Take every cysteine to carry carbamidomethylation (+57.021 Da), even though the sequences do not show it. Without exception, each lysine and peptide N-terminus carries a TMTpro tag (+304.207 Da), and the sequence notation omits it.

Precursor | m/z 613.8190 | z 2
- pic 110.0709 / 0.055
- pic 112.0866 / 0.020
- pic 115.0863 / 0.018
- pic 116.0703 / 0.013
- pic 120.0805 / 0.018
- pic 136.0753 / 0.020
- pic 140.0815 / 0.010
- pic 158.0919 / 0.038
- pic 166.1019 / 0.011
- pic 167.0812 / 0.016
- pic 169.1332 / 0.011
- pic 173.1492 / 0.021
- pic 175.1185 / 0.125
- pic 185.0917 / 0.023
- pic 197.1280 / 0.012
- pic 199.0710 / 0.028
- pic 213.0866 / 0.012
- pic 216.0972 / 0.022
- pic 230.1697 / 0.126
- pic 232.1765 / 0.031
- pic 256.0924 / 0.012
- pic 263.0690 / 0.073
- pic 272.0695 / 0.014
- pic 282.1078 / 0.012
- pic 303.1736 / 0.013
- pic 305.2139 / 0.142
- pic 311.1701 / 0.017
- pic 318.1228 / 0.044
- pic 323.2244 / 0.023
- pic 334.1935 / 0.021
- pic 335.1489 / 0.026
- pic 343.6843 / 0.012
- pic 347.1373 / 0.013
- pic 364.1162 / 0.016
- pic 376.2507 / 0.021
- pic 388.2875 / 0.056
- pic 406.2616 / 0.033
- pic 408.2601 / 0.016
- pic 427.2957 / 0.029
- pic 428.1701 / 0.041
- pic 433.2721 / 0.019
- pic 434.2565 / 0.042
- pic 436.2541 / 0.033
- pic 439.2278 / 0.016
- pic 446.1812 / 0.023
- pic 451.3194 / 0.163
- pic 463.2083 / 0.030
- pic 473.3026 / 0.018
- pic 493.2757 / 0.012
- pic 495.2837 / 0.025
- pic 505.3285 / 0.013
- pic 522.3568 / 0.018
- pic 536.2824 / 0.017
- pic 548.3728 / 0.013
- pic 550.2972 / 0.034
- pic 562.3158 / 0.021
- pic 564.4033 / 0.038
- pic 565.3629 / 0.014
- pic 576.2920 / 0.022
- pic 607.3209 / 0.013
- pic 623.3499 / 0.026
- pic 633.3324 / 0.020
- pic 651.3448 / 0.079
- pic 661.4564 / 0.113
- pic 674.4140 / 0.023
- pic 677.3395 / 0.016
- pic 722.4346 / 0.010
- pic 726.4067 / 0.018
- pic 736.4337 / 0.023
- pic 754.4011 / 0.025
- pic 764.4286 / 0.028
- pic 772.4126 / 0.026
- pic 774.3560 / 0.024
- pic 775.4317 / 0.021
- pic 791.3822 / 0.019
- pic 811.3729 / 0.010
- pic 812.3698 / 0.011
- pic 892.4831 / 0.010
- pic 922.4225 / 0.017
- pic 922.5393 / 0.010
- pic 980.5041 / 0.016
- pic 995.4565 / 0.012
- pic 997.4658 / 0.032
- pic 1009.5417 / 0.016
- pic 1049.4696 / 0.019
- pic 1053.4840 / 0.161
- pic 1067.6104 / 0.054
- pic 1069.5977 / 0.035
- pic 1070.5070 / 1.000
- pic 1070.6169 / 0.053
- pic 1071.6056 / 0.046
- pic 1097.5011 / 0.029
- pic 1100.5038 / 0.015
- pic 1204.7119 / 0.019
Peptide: MNTIQCR (prob. 99%)
Formula: C43[13C]7H88N14[15N]2O15S2 | Calculated monoisotopic mass: 1225.6232 Da | Precursor mass error: +0.2 ppm | Explained intensity: 21% | Cleavages seen: 6 of 6 | Protein: HEAT repeat-containing protein 3 (Heatr3, Q8BQM4) | Residues: 458-464 | Observed mass: 1225.623 Da
Ions assigned:
mz,ion
175.12,y1
335.15,y2
463.21,y3
576.29,y4
677.34,y5
791.38,y6
436.25,b1
550.30,b2
651.34,b3
764.43,b4
892.48,b5
158.09,y1-NH3
318.12,y2-NH3
446.18,y3-NH3
774.36,y6-NH3
633.33,b3-H2O
408.26,a1
623.35,a3
736.43,a4
112.09,imm R-NH3
305.21,whole tag

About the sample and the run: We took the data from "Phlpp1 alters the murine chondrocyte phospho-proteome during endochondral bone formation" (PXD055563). Taxonomy: Mus musculus. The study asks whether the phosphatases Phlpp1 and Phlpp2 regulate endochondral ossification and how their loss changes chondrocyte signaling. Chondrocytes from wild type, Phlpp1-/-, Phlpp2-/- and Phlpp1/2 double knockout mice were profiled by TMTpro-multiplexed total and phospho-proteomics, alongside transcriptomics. The sample: material: chondrocytes; extract: total protein (unenriched); fraction: 04. The protein sample was treated with trypsin for digestion. Analysis was carried out on Orbitrap Fusion Lumos.